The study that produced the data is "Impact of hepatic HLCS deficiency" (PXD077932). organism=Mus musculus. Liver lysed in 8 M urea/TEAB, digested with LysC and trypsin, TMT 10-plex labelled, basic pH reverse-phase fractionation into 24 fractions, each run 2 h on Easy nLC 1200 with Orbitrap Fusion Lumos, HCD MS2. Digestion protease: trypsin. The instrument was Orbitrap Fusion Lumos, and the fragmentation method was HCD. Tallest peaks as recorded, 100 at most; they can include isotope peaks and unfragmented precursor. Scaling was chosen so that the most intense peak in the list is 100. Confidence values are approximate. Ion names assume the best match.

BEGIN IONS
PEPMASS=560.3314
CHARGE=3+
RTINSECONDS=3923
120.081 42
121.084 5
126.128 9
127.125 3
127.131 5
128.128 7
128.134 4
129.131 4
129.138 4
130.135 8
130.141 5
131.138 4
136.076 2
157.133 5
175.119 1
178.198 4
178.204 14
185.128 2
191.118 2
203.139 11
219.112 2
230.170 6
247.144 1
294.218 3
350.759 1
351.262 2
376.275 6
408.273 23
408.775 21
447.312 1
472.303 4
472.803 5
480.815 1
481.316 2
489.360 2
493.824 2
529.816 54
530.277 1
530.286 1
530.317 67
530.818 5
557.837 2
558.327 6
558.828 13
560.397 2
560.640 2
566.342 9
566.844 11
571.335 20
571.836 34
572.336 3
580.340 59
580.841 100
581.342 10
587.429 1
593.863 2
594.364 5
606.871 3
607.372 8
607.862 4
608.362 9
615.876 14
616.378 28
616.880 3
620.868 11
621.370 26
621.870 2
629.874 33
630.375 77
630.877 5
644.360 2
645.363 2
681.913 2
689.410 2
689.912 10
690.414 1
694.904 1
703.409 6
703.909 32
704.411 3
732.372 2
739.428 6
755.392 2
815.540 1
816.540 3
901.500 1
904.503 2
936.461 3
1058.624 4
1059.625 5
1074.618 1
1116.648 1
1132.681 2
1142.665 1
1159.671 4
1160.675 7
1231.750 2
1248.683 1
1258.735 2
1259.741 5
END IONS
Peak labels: Imm-F (120.081), Imm-F M+1 (121.084), tag reporter (126.128), tag reporter (127.125), tag reporter (127.131), tag reporter (128.128), tag reporter (128.134), tag reporter (129.131), tag reporter (129.138), tag reporter (130.135), tag reporter (130.141), tag reporter (131.138), y2-H2O (185.128), y2 (203.139), cleaved tag (230.170), b1^2 (294.218), b2^2 (350.759), b3^2 (408.273), b3^2 M+1 (408.775), b4^2 (472.303), b4^2 M+1 (472.803), b5^2 (529.816), b5^2 M+1 (530.317), b5^2 M+2 (530.818), b6-H2O^2 (571.335), b6^2 (580.340), b1 (587.429), b7-H2O^2 (620.868), b7^2 (629.874), b8^2 (703.409), b3 (815.540), b5 (1058.624), b5 M+1 (1059.625), b6 (1159.671), b7 (1258.735)
Plausible peptides: {"[TMT6plex]-K[TMT6plex]LDQDTVFALA": "almost certain, 99%"}
Monoisotopic mass: 1677.9707 Da
Precursor error: +1.0 ppm
Matched intensity: 46%
Backbone bonds with an ion: 9 of 10
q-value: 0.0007
Neutral mass: 1677.972 Da
Cleavage: one end was not made by the enzyme
Order not shown by the fragments: L10-A11